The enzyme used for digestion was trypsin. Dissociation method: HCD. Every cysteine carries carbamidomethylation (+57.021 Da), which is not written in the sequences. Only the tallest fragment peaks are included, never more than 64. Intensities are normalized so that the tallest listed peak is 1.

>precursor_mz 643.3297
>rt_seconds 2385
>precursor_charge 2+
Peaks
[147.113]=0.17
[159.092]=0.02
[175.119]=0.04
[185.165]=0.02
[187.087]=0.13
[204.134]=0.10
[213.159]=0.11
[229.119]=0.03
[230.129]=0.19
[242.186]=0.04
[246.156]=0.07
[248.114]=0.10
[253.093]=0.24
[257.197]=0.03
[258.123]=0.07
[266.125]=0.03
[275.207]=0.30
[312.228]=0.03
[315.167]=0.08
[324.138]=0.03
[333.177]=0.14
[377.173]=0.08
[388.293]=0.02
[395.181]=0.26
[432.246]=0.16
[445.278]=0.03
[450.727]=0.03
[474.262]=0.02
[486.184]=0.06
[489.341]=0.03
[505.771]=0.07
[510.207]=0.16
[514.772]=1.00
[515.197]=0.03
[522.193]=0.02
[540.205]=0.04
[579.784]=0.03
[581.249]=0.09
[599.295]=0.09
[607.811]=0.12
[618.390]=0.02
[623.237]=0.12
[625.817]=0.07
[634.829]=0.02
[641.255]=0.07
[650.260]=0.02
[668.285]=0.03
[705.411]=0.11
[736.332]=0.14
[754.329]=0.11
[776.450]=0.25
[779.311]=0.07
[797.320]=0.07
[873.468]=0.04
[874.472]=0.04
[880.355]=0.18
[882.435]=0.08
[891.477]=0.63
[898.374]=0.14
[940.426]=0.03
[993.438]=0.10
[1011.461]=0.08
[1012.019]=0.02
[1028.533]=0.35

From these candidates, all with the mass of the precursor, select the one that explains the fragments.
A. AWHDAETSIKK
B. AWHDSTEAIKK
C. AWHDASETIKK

Answer: C (AWHDASETIKK). Series b and y, matched ions: 15 for A, 13 for B and 19 for C.

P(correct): 0.99
Identified fragments: y1+ (147.113), y2+ (275.207), y3+ (388.293), y4+ (489.341), y5+ (618.390), y6+ (705.411), y7+ (776.450), y8+ (891.477), y9+ (1028.533), y9++ (514.772), y10++ (607.811), b2+ (258.123), b3+ (395.181), b4+ (510.207), b5+ (581.249), b6+ (668.285), b7+ (797.320), b8+ (898.374), b9+ (1011.461), y2-H2O+ (257.197), y8-H2O+ (873.468), y9-H2O++ (505.771), y10-NH3++ (599.295), b3-H2O+ (377.173), b6-H2O+ (650.260), b7-H2O+ (779.311), b8-H2O+ (880.355), b9-H2O+ (993.438), a2+ (230.129), internal IK (242.186), internal HD (253.093), Imm-W (159.092), y8-H2O+ 13C (874.472)